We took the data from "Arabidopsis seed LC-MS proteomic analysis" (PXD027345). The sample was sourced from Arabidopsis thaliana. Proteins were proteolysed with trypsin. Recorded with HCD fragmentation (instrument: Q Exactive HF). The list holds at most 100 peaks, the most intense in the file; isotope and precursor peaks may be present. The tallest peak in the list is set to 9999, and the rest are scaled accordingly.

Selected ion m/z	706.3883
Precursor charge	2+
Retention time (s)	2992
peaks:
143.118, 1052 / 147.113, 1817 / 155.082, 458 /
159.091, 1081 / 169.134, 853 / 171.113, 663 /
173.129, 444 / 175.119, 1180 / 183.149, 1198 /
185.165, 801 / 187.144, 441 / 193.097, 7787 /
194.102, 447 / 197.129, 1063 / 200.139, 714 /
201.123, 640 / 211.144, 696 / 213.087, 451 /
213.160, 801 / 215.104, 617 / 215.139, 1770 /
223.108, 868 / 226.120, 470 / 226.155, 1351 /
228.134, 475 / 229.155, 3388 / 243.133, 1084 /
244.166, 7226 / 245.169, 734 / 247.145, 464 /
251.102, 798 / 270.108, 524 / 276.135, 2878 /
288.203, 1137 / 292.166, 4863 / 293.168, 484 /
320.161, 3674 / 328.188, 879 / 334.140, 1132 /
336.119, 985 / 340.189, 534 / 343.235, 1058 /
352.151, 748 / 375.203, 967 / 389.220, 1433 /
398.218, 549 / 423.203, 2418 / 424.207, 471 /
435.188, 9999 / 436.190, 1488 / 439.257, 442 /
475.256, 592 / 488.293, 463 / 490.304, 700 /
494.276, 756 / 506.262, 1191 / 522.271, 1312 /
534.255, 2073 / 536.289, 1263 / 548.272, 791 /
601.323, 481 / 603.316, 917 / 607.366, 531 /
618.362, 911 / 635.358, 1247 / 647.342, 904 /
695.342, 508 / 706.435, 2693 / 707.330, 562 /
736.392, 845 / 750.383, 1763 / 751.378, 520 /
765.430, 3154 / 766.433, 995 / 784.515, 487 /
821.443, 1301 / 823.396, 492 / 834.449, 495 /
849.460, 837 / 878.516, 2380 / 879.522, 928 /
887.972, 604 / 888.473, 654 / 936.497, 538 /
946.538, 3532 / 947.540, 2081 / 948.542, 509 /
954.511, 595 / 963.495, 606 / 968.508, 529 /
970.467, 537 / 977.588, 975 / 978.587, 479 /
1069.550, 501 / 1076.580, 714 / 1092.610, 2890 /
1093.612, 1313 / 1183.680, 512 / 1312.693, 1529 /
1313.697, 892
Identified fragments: 147.113 y1; 226.155 y2-H2O; 244.166 y2; 245.169 y2 isotope; 292.166 a2; 293.168 a2 isotope; 320.161 b2; 328.188 internal-DVI; 343.235 y3; 375.203 internal-QFV; 389.220 internal-IFQ; 423.203 internal-FQF; 424.207 internal-FQF isotope; 435.188 b3; 436.190 b3 isotope; 475.256 internal-DVIF; 490.304 y4; 506.262 a4; 522.271 internal-FQFV; 534.255 b4; 536.289 internal-IFQF; 618.362 y5; 647.342 b5; 765.430 y6; 766.433 y6 isotope; 878.516 y7; 879.522 y7 isotope; 977.588 y8; 978.587 y8 isotope; 1092.610 y9; 1093.612 y9 isotope
Assignment: (+57.02)-VYDVIFQFVPK [leaning, 65%] / anything else [doubtful, 35%]
Measured neutral mass: 1410.762 Da